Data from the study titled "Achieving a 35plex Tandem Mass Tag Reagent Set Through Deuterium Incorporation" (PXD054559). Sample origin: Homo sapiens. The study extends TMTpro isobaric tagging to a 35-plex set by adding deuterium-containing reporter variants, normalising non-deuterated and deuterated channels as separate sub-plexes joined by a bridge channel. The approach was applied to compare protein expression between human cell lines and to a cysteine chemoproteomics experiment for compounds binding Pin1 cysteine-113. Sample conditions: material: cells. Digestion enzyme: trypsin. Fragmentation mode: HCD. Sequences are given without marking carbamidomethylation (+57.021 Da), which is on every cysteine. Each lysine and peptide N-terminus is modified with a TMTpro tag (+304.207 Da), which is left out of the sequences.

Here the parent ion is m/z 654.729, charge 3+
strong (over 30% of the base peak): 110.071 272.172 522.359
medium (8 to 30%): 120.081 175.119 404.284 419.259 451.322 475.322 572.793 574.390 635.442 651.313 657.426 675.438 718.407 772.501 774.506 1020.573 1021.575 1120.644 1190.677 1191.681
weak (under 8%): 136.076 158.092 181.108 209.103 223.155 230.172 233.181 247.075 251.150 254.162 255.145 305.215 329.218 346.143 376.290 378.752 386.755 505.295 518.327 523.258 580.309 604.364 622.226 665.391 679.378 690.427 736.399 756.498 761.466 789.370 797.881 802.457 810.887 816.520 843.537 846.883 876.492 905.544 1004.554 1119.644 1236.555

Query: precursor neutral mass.
That works out to 1961.165 Da: (m/z − 1.00728) × 3.

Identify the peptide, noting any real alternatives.
VAVTVMDVAHLAK
Reliability: high, 99%

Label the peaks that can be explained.
110.071,imm. H
181.108,internal AH-CO
209.103,internal AH
223.155,internal HL-CO
247.075,internal MD
251.150,internal HL
305.215,tag ion
346.143,internal VMD
376.290,a(1)
386.755,y(4)++
404.284,b(1)
451.322,y(1)
475.322,b(2)
522.359,y(2)
574.390,b(3)
635.442,y(3)
657.426,b(4)-H2O
675.438,b(4)
756.498,b(5)-H2O
772.501,y(4)
774.506,b(5)
843.537,y(5)
905.544,b(6)
1020.573,b(7)
1021.575,b(7) isotope
1119.644,b(8)
1190.677,b(9)

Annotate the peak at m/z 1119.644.
Assignment for m/z 1119.644: b(8), i.e. the first 8 residues (VAVTVMDV), charge 1+.

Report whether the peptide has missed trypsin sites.
None were missed.